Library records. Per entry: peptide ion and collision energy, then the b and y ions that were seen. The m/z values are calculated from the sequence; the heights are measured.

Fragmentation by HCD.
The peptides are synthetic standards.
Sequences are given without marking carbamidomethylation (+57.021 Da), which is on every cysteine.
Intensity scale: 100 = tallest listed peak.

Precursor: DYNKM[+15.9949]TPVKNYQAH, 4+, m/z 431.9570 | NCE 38
156.077	100	y1
227.114	36	y2
259.622	1	y4++
279.098	8	b2
319.503	3	y8+++
355.172	8	y3
380.690	9	y6++
393.140	2	b3
430.225	4	y7++
478.751	12	y8++
518.236	14	y4
521.235	2	b4
529.275	2	y9++
632.279	20	y5
668.271	2	b5
760.374	14	y6
859.442	4	y7
956.495	2	y8

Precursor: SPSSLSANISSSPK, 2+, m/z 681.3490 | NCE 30
147.113	3	y1
185.092	32	b2
244.166	17	y2
272.124	12	b3
331.198	8	y3
359.156	12	b4
418.230	7	y4
472.240	8	b5
505.262	16	y5
559.272	2	b6
618.346	6	y6
637.833	28	y13++
732.389	17	y7
744.352	2	b8
803.426	32	y8
857.436	1	b9
890.458	100	y9
1003.542	31	y10
1090.574	32	y11
1177.606	37	y12

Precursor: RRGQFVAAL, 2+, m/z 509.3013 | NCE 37
132.102	40	y1
203.139	42	y2
249.648	13	b4++
274.176	4	y3
313.210	5	b2
323.183	49	b5++
370.231	5	b3
372.717	82	b6++
408.235	100	b7++
443.754	29	b8++
498.290	5	b4
645.358	14	b5
744.426	11	b6
815.464	11	b7
861.494	2	y8
886.501	3	b8

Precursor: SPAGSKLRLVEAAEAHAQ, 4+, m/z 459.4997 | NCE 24
147.076	6	y1
185.092	9	b2
218.114	4	y2
256.129	4	b3
278.130	3	y5++
313.151	2	b4
313.648	14	y6++
337.210	2	b10+++
349.167	4	y7++
355.172	8	y3
380.224	11	b11+++
400.183	2	b5
403.903	15	b12+++
426.210	36	y4
427.582	4	b13+++
505.311	7	b10++
527.290	2	y15+++
539.962	3	b16+++
550.969	17	y16+++
555.252	62	y5
563.641	3	b17+++
569.833	47	b11++
583.320	15	y17+++
605.351	100	b12++
626.289	22	y6
640.870	27	b13++
641.362	20	b7
654.357	1	y12++
697.326	7	y7
705.391	3	b14++
740.910	2	b15++

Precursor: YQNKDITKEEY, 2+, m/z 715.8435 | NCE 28
182.081	33	y1
292.129	67	b2
311.124	10	y2
406.172	14	b3
440.166	5	y3
496.264	5	b8++
534.267	10	b4
560.785	38	b9++
568.261	24	y4
570.283	19	y9++
625.307	100	b10++
634.312	33	y10++
649.294	29	b5
669.309	33	y5
762.378	29	b6
782.393	14	y6
863.426	24	b7
897.420	29	y7
991.521	19	b8
1025.515	19	y8
1120.563	19	b9
1139.558	48	y9

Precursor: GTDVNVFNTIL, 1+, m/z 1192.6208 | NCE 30
274.103	31	b3
373.172	43	b4
487.215	56	b5
586.283	100	b6
733.352	22	b7

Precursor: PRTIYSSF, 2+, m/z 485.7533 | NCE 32
166.086	100	y1
253.118	37	y2
254.161	6	b2
316.182	6	b5++
355.209	7	b3
359.698	4	b6++
468.293	27	b4
631.356	42	b5
718.388	41	b6
805.420	38	b7

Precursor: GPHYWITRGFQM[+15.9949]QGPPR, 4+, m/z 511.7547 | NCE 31
155.081	9	b2
175.119	20	y1
185.116	3	y3++
213.627	2	y4++
272.172	19	y2
292.140	15	b3
321.145	3	b5++
369.224	69	y3
377.687	5	b6++
405.873	2	b10+++
426.246	100	y4
430.884	3	y11+++
448.560	7	b11+++
455.204	8	b4
497.571	9	b12+++
506.262	5	b8++
534.772	8	b9++
554.305	33	y5
559.265	4	b14+++
595.298	14	y10++
608.307	34	b10++
641.283	5	b5
645.822	8	y11++
672.336	60	b11++
701.340	2	y6
702.364	4	y12++
745.854	14	b12++
754.367	4	b6
795.404	2	y13++
1215.606	2	b10

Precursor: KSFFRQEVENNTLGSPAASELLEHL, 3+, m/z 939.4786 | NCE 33
132.102	10	y1
269.161	100	y2
398.203	31	y3
511.287	29	y4
540.290	28	y10++
576.296	21	b9++
624.372	19	y5
633.317	25	b10++
690.339	54	b11++
740.863	34	b12++
794.431	13	b6
797.405	13	b13++
825.915	16	b14++
840.446	36	y7
911.483	35	y8
923.473	23	b7
982.520	26	y9
1022.542	23	b8
1079.573	90	y10
1151.584	38	b9
1223.627	56	y12
1265.627	20	b10

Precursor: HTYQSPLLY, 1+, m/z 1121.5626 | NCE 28
239.114	36	b2
295.165	4	y2
402.177	16	b3
505.302	31	y4
530.236	48	b4
592.334	13	y5
617.268	100	b5
714.321	5	b6
720.393	6	y6
827.405	42	b7
883.456	8	y7
940.489	85	b8
984.504	3	y8